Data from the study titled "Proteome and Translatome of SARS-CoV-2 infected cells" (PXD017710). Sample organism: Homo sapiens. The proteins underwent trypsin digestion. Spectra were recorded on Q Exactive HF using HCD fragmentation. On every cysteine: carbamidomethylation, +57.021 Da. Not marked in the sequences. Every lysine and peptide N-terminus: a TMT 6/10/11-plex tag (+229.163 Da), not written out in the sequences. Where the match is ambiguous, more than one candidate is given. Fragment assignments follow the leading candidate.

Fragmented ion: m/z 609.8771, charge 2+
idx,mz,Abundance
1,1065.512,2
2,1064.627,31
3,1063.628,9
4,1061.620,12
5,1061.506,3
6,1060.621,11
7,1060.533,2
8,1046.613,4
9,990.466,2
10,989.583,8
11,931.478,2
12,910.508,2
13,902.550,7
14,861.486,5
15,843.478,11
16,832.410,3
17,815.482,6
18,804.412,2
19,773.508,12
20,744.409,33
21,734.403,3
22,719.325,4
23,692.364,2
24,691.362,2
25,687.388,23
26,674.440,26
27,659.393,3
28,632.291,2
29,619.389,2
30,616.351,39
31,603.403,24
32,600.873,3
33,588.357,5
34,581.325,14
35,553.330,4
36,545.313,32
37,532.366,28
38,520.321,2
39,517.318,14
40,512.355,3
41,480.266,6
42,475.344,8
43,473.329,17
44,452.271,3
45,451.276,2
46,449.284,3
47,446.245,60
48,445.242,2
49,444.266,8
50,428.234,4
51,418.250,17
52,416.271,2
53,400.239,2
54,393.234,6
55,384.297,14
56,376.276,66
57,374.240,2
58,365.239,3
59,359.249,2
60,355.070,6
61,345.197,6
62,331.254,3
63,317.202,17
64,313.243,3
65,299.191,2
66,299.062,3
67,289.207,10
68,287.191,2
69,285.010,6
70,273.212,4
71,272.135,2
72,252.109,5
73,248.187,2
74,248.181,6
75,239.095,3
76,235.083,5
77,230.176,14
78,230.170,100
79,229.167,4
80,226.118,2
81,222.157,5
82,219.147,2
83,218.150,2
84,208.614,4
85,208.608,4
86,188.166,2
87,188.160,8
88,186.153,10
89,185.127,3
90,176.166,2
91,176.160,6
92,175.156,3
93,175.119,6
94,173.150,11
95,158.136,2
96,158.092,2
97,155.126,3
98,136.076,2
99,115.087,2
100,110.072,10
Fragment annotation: 230.170 = cleaved tag, 289.207 = a1, 317.202 = b1, 359.249 = y1-NH3, 376.276 = y1, 418.250 = a2, 428.234 = b2-H2O, 446.245 = b2, 475.344 = y2, 517.318 = a3, 532.366 = y3, 545.313 = b3, 588.357 = a4, 600.873 = precursor-H2O 2+, 603.403 = y4, 616.351 = b4, 659.393 = a5, 674.440 = y5, 687.388 = b5, 744.409 = b6, 773.508 = y6, 815.482 = a7, 843.478 = b7, 902.550 = y7
Call: SEVAAGVK
Reliability: firm
Alternative assignments: n/a
Formula: C48[13C]8H97N11[15N]2O16; Backbone bonds with an ion: 7 of 7; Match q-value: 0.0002; Source protein: Exosome complex component 10 (EXOSC10, Q01780); Protein positions: 584-591; Precursor neutral mass: 1217.740 Da; Stretches of unproven order: none